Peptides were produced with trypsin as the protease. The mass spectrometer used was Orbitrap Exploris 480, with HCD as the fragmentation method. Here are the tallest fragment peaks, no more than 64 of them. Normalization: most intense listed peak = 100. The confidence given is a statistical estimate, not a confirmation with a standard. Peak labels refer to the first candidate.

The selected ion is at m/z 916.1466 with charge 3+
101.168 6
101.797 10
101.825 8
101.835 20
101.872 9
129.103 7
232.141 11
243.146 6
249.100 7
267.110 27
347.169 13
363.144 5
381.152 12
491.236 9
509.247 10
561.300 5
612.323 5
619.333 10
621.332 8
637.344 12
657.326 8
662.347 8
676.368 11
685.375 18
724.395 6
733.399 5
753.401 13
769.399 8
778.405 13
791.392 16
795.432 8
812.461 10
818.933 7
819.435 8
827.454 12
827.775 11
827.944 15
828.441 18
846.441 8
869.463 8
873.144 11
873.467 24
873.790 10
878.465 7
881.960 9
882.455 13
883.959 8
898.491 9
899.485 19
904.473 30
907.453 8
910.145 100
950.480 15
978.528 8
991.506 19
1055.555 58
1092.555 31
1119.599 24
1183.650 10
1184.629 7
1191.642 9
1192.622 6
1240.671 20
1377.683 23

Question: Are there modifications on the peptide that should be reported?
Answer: None to report.

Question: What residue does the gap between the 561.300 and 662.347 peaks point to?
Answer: Subtraction gives 101.047, which matches the residue mass of threonine (T) (101.048).

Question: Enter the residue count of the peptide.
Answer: 25 residues.

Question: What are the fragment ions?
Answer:
y2	232.141
y5	561.300
y6	662.347
y7	791.392
y8	904.473
y9	991.506
y10	1092.555
y11	1191.642
y13	1377.683
y14^2+	753.401
y16^2+	846.441
y17^2+	881.960
y18^2+	950.480
y21^2+	1119.599
y22^2+	1183.650
y23^2+	1240.671
b2	267.110
b3	381.152
b4	509.247
b5	637.344
b9	1055.555
b11^2+	621.332
b12^2+	685.375
b14^2+	778.405
b15^2+	827.944
b16^2+	878.465
b18^2+	978.528
b2-18	249.100
b3-18	363.144
b4-18	491.236
b5-18	619.333
b11-18^2+	612.323
b12-18^2+	676.368
b14-18^2+	769.399
b15-18^2+	818.933
b15-17^2+	819.435
b16-18^2+	869.463
b22-18^2+	1184.629
precursor-18^3+	910.145
int NK	243.146
b15^2+ isotope	828.441
y17^2+ isotope	882.455

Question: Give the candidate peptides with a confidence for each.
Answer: EHNKKPIHAGEKGEVTSIETSLEGR [confident]

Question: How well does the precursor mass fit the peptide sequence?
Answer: With a calculated m/z of 916.1421, the error comes to +4.9 ppm.

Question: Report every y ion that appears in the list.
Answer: y2, y5, y6, y7, y8, y9, y10, y11, y13, y14, y16, y17, y18, y21, y22 and y23.

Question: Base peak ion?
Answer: m/z 910.145 is identified as precursor-18^3+, representing the whole peptide after loss of water.